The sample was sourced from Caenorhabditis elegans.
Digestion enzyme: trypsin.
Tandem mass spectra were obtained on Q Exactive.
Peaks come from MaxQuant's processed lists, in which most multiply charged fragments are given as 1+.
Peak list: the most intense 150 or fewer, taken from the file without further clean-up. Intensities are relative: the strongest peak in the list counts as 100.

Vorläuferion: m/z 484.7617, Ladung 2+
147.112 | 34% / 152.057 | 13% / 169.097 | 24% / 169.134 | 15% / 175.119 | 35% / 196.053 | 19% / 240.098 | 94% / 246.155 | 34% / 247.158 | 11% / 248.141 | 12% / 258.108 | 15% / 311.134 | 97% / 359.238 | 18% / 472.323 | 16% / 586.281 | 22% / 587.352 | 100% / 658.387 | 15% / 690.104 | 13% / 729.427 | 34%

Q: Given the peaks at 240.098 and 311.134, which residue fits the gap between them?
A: The difference is 71.036, which corresponds to alanine (A), residue mass 71.037.

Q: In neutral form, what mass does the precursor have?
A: Neutral mass: 967.509 Da; formula: (m/z − 1.00728) × 2.

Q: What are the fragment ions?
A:
m/z 175.12: y1
m/z 246.16: y2
m/z 359.24: y3
m/z 472.32: y4
m/z 587.35: y5
m/z 658.39: y6
m/z 729.43: y7
m/z 240.10: b2
m/z 311.13: b3
m/z 258.11: AAD internal
m/z 247.16: y2 M+1

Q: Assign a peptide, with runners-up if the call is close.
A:
* (pyro)-QQAADLIAR | 99%

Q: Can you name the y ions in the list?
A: y1, y2, y3, y4, y5, y6 and y7.

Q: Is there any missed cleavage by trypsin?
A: The peptide contains none.

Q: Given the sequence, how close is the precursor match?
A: The calculated value is m/z 484.7616, and the resulting error is +0.2 ppm.